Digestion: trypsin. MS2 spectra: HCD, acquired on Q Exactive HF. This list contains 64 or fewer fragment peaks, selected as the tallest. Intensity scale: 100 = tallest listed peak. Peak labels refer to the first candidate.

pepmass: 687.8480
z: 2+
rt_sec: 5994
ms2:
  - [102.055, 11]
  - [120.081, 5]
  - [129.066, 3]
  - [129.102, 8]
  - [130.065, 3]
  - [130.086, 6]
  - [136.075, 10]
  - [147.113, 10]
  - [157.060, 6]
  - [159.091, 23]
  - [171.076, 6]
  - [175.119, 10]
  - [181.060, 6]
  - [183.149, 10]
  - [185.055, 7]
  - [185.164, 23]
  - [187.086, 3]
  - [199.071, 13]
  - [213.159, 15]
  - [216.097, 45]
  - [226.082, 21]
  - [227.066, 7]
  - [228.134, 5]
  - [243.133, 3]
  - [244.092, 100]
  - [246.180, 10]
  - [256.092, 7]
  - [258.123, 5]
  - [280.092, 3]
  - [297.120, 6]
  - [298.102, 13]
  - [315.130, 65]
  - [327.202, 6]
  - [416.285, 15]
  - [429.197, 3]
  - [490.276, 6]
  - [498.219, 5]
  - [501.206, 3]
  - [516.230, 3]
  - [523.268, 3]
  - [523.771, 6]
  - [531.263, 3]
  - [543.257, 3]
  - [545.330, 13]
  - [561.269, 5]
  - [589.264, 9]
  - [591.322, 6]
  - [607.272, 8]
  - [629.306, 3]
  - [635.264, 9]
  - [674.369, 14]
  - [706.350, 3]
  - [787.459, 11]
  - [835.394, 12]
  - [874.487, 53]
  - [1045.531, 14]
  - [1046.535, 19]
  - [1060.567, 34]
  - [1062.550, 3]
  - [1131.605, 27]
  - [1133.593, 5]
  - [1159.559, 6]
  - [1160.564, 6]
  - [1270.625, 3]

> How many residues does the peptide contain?
12 amino acid residues.

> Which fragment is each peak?
- 147.113: y(1)
- 246.180: y(2)
- 416.285: y(4)
- 545.330: y(5)
- 674.369: y(6)
- 787.459: y(7)
- 874.487: y(8)
- 1060.567: y(9)
- 1131.605: y(10)
- 244.092: b(2)
- 315.130: b(3)
- 501.206: b(4)
- 129.102: y(1)-H2O
- 130.086: y(1)-NH3
- 226.082: b(2)-H2O
- 227.066: b(2)-NH3
- 297.120: b(3)-H2O
- 298.102: b(3)-NH3
- 216.097: a(2)
- 243.133: int. LE
- 258.123: int. AW
- 429.197: int. LEEG
- 102.055: immonium E
- 159.091: immonium W

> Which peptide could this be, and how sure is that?
NEAWSLEEGIVK
Confidence in the match: 99%
Probably mixed in: VINPIEDTPAFR, 2+, precursor 686.37. Ions: y(1) 175.119, b(2) 213.159, b(3) 327.202, y(4) 490.276, y(5) 591.322, y(6) 706.350, y(7) 835.394, y(9) 1045.531